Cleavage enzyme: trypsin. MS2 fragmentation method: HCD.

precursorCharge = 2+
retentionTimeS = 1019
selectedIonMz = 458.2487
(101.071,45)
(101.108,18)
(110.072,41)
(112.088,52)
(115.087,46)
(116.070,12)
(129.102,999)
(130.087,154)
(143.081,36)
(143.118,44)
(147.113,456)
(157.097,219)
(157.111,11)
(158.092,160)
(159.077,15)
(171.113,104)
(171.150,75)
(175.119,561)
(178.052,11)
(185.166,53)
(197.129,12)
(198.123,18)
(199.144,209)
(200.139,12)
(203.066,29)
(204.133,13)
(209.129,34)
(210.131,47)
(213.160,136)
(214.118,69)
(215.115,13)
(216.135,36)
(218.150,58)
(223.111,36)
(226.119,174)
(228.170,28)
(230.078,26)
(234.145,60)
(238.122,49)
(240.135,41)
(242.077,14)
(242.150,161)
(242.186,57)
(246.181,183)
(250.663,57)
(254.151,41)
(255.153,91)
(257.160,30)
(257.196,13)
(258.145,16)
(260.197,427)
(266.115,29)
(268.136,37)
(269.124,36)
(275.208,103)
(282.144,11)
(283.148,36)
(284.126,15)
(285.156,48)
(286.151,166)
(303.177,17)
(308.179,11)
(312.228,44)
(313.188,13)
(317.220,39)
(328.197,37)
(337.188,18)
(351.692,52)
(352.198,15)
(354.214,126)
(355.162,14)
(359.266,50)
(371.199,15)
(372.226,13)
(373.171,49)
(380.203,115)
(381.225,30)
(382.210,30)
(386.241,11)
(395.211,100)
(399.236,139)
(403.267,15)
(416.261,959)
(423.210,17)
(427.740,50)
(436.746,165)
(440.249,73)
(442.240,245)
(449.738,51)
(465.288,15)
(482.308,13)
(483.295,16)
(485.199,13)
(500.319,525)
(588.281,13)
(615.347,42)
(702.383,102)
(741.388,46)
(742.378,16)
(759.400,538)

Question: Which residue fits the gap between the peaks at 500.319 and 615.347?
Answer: Difference 115.028, in line with aspartate (D) (residue mass 115.027).

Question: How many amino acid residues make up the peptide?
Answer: Length: 8 residues.

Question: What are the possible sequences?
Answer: {"(+43.01)-LGSDPQKK": 0.99}

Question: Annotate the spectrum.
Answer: 101.07 (immonium Q) | 101.11 (immonium K) | 129.10 (a1) | 130.09 (y1-17) | 147.11 (y1) | 157.10 (b1) | 214.12 (b2) | 242.15 (y4-17^2) | 250.66 (y4^2) | 257.20 (y2-18) | 275.21 (y2) | 308.18 (y5^2) | 351.69 (y6^2) | 354.21 (PQK internal) | 371.20 (y7-18^2) | 380.20 (y7^2) | 386.24 (y3-17) | 403.27 (y3) | 449.74 (precursor-17^2) | 482.31 (y4-18) | 483.30 (y4-17) | 500.32 (y4) | 615.35 (y5) | 702.38 (y6) | 741.39 (y7-18) | 742.38 (y7-17) | 759.40 (y7)

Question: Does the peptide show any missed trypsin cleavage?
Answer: 1: after K7.

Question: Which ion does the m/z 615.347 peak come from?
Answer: m/z 615.347 is due to y5, that is, the last 5 residues (DPQKK), charge 1+.

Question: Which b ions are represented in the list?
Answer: b1 and b2.